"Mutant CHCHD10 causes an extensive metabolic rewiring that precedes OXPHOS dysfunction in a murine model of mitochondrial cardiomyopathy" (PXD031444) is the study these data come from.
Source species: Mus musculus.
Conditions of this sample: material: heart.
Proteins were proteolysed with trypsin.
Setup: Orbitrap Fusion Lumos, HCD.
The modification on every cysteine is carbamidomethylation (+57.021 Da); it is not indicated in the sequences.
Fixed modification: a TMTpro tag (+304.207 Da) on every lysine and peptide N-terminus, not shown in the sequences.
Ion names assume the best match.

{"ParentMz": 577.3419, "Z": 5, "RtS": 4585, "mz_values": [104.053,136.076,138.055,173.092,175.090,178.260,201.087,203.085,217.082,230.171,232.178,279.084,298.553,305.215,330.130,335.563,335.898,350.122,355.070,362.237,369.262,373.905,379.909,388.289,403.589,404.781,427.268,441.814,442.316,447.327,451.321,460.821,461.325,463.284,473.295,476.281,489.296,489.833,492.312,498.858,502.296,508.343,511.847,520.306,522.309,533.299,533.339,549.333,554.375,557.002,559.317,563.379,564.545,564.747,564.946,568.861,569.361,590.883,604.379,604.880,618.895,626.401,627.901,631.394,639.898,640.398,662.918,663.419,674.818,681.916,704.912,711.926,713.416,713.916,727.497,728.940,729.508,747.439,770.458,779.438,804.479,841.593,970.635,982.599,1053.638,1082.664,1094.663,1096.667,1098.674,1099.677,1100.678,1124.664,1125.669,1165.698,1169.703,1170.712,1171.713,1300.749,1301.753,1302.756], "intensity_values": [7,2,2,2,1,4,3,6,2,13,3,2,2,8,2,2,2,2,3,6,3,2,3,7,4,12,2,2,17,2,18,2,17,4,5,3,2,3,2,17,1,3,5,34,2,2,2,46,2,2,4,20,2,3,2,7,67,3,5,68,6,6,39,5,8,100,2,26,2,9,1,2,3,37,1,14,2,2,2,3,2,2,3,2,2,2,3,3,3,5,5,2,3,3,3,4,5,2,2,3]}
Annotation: 104.05 M immonium, 173.09 int. AE-CO, 175.09 int. MA-CO, 201.09 int. AE, 203.09 int. MA, 217.08 int. TD, 279.08 int. M(ox)M, 305.22 cleaved tag, 330.13 int. AEE, 350.12 int. AM(ox)M, 369.26 b1²⁺, 404.78 b2²⁺, 442.32 y2²⁺, 451.32 y1, 461.33 b3²⁺, 498.86 y3²⁺, 511.85 b4²⁺, 554.38 y4-H2O²⁺, 563.38 y4²⁺, 564.55 p-CH4SO⁵⁺, 564.75 p-CH4SO⁵⁺ 13C, 564.95 p-CH4SO⁵⁺ 13C2, 569.36 b5²⁺, 604.88 b6²⁺, 618.90 y5-H2O²⁺, 627.90 y5²⁺, 631.39 b7-H2O²⁺, 640.40 b7²⁺, 663.42 y6²⁺, 704.91 b8-H2O²⁺, 713.92 b8²⁺, 728.94 y7²⁺, 779.44 b9²⁺, 804.48 int. EELK
Top candidate: KAITDAAM(ox)MAEELKK 0.98
Mass error: -1.1 ppm
Cleavages seen: 14 of 14